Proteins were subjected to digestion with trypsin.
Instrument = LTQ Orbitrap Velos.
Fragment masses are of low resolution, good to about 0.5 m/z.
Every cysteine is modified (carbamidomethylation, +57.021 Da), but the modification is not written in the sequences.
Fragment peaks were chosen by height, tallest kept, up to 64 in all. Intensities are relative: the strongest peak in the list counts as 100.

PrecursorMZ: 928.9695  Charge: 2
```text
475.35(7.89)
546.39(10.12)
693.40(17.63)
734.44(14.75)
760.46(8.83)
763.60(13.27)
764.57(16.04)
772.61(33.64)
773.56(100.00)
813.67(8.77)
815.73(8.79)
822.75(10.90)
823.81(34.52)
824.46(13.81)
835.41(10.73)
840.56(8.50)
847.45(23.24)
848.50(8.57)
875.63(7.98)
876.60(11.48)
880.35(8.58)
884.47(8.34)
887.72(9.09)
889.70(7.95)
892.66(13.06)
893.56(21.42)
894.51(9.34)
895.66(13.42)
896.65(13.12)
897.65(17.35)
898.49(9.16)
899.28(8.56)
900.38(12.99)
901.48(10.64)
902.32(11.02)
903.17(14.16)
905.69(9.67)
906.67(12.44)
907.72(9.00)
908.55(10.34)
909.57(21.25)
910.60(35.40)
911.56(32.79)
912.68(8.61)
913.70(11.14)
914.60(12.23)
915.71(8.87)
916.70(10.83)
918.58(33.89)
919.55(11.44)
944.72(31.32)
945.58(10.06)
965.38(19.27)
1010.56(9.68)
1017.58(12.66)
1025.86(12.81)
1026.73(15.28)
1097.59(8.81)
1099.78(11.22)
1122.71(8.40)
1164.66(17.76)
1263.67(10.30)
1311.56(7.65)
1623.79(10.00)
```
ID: [-17.0265]-QVTPGQVM[+15.9949]VASDVAQLSK, 99%
PTMs: cyclisation to pyroglutamate on the N-terminus and oxidation on M8
Chemical formula: C79H133N21O28S
Error: -5.7 ppm
Bond coverage: 11 of 17
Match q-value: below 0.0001
Precursor neutral mass: 1855.924 Da
Peak assignments: 475.35 [y4] | 546.39 [y5] | 693.40 [b7] | 760.46 [y7] | 773.56 [y15 2+] | 823.81 [y16 2+] | 840.56 [b8] | 847.45 [y8] | 848.50 [y8 iso1] | 918.58 [y9] | 919.55 [y9 iso1] | 1010.56 [b10] | 1017.58 [y10] | 1097.59 [b11] | 1164.66 [y11] | 1263.67 [y12] | 1311.56 [b13] | 1623.79 [b16]